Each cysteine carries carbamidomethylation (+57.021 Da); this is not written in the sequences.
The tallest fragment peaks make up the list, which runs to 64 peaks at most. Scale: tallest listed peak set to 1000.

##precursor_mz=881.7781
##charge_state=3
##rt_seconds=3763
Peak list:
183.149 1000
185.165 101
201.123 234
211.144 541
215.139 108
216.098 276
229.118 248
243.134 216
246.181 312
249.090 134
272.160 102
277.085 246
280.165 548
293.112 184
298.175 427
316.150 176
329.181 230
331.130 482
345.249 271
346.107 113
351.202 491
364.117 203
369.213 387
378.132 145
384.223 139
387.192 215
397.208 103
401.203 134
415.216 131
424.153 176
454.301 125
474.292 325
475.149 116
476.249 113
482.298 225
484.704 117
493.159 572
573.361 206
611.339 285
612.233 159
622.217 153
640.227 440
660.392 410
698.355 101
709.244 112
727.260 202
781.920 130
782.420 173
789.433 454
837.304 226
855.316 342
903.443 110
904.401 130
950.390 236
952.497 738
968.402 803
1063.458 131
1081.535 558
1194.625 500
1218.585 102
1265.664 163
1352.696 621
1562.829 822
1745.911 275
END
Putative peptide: DTM(ox)EFSQIIPISALEYESVEVVK
Confidence: 0.99
Mass error: +3.3 ppm
Explained intensity: 86%
Bond coverage: 18 of 22
Protein match: GTPase Era (era, A3DEC0)
Protein positions: 141-163
Neutral mass: 2642.312 Da
Fragment assignments:
mz,ion
246.181,y2
345.249,y3
474.292,y4
573.361,y5
660.392,y6
789.433,y7
952.497,y8
1081.535,y9
1194.625,y10
1265.664,y11
1352.696,y12
1562.829,y14
781.920,y14²⁺
364.117,b3
493.159,b4
640.227,b5
727.260,b6
855.316,b7
968.402,b8
346.107,b3-H2O
475.149,b4-H2O
622.217,b5-H2O
709.244,b6-H2O
837.304,b7-H2O
904.401,b8-CH4SO
950.390,b8-H2O
612.233,a5
183.149,internal-IP-CO
201.123,internal-IS
211.144,internal-IP
215.139,internal-LE-CO
216.098,internal-SQ
229.118,internal-VE
243.134,internal-LE
249.090,internal-TM(ox)
272.160,internal-ISA
277.085,internal-M(ox)E
280.165,internal-PIS-H2O
293.112,internal-EY
298.175,internal-PIS
316.150,internal-ESV
329.181,internal-SQI
369.213,internal-PISA
378.132,internal-TM(ox)E
401.203,internal-SALE
415.216,internal-SVEV
424.153,internal-M(ox)EF
476.249,internal-FSQI
482.298,internal-PISAL
611.339,internal-PISALE
782.420,y14²⁺ isotope

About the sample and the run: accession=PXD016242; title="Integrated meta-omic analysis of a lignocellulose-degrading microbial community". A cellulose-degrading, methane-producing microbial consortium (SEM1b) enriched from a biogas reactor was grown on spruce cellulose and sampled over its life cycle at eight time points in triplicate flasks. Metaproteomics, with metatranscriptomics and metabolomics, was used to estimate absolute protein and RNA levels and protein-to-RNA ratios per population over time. Cleaved with trypsin. Peptides were fragmented with HCD and the spectra were recorded on Q Exactive.